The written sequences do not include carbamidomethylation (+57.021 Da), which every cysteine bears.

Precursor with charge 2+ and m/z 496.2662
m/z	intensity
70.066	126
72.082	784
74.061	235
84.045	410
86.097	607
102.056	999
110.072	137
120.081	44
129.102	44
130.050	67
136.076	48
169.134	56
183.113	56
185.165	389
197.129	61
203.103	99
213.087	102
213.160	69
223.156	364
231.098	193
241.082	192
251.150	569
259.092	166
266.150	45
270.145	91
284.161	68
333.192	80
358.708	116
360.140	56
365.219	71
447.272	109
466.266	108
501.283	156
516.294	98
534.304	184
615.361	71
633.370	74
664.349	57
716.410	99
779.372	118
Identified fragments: 72.082: imm V, 86.097: imm L/I, 185.165: a2, 501.283: y4, 70.066: imm P, 779.372: y6, 333.192: y2, 213.160: b2, 664.349: y5, 136.076: imm Y, 129.102: y1-18
Call: VIDYPAWK
ID confidence: 99%
Explained intensity: 33% | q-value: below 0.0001 | Species: Paracoccus denitrificans | Residues whose order the peaks leave open: V1-I2, P5-A6, W7-K8

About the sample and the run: Species: Paracoccus denitrificans PD1222. Recorded for this sample: strain: PD1222; material: cells; time: mid-exponential phase; extract: SDS lysate, tryptic peptides (SP3). For digestion, trypsin was used. The instrument was Q Exactive.